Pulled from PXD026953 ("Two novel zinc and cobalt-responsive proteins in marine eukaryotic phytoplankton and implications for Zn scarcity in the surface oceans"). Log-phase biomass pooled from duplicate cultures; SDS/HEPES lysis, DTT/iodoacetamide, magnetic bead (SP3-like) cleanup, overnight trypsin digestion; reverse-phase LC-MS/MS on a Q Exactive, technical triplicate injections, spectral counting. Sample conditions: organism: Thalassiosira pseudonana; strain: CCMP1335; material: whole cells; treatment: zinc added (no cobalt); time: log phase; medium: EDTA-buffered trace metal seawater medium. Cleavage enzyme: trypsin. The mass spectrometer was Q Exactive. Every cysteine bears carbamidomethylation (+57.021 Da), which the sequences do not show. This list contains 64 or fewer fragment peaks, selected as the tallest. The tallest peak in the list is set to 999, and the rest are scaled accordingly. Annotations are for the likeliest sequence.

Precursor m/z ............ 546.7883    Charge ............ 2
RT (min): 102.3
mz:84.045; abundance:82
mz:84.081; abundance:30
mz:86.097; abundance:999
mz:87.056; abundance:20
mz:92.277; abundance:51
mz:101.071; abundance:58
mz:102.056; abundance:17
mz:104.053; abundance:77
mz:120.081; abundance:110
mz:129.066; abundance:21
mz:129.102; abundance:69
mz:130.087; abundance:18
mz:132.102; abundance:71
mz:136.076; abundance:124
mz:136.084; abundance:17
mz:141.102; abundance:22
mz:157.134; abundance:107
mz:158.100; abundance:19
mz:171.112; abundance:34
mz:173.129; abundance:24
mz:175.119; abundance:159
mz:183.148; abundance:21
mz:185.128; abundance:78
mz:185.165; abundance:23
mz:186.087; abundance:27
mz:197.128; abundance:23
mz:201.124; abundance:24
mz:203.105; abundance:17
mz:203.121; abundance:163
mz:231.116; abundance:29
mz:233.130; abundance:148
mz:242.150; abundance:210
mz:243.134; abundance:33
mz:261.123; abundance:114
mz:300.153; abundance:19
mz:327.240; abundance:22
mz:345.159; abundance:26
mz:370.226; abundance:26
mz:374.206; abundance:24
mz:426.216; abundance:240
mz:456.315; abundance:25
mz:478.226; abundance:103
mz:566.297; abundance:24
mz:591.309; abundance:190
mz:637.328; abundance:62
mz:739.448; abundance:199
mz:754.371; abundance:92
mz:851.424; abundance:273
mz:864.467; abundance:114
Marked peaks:
imm(L/I): 86.097
y(7): 851.424
y(7)++: 426.216
b(3): 242.150
y(5): 591.309
y(1): 175.119
internal-PY-CO: 233.130
imm(Y): 136.076
internal-PY: 261.123
y(4): 478.226
y(6): 754.371
a(2): 101.071
internal-GL: 171.112
internal-LPY: 374.206
b(2): 129.066
Assignment: AGLPYLTSDR
Estimated confidence: 0.99
Alternatives: none
Error: +0.8 ppm
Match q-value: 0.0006
Residues the ladder does not order: A1-G2, T7-D9